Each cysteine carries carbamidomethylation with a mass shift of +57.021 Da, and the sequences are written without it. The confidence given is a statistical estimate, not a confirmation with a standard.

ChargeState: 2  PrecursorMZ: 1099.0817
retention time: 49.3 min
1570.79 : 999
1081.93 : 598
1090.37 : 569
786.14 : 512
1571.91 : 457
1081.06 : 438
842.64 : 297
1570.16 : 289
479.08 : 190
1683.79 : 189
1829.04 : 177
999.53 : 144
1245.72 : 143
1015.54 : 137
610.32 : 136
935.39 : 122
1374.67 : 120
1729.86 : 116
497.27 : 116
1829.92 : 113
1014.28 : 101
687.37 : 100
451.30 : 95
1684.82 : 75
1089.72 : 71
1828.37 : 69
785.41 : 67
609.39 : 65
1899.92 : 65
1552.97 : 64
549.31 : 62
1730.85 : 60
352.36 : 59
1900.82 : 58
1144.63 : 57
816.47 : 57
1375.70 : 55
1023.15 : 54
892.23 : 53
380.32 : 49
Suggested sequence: QAGASVLPVETEAQEHVVAQK(+6)
Reliability: 99%
Elemental formula: C88[13C]6H155N27O33; Calculated monoisotopic mass: 2196.1482 Da; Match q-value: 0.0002; Source protein: Band 4.1-like protein 2 (Epb41l2, O70318); Observed mass: 2196.149 Da; Order not shown by the fragments: Q1-A2, G3-S5, P8-V9, A13-Q14, H16-V17, A19-Q20
Annotated peaks:
352.36  y3
451.30  y4
687.37  y6
816.47  y7
1015.54  y9
1144.63  y10
1245.72  y11
1374.67  y12
1570.79  y14
786.14  y14++
1683.79  y15
842.64  y15++
892.23  y16++
999.53  y19++
1023.15  b20++
1552.97  y14-H2O
497.27  b6-NH3
609.39  b7-H2O
610.32  b7-NH3
1729.86  b17-NH3
1899.92  b19-NH3
935.39  b10-NH3 or y17++
1090.37  p-H2O++
1375.70  y12 M+1
1571.91  y14 M+1
1684.82  y15 M+1
1730.85  b17-NH3 M+1
1900.82  b19-NH3 M+1

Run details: Sampled organism(s): Mus musculus. Conditions of this sample: strain: TtT/GF; material: cultured cells; silac mix: vehicle (light) and SB431542 TGFβ receptor I inhibitor (heavy); fraction: fraction 5. Digestion of the proteins employed trypsin. Spectra were acquired on LTQ Orbitrap. Fragment tolerance: 0.5 m/z.